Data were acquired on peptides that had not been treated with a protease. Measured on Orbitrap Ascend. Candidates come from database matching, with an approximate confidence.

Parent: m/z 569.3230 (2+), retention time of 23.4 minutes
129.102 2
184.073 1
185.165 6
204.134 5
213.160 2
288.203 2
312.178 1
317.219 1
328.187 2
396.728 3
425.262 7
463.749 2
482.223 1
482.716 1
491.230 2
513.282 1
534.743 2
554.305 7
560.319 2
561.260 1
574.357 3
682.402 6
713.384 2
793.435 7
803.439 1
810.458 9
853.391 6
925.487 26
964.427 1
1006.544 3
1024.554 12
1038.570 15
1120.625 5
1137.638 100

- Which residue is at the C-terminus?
  The residue is leucine or isoleucine (L/I).

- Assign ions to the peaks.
  288.203 y_2 +RL
425.262 y_3 +H
554.305 y_4 +E
682.402 y_5 +K
810.458 y_6 +Q
925.487 y_7 +D
1038.570 y_8 +L
213.160 b_2 +VL
328.187 b_3 +D
713.384 b_6 +QKE
1006.544 b_8 +HR
793.435 y_6-NH3
396.728 y_6-H2O^2+
185.165 a_2
560.319 parent-H2O^2+
1137.638 parent

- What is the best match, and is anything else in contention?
  1) VLDQKEHRL | secure

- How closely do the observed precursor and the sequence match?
  +1.1 ppm, based on a calculated m/z of 569.3224.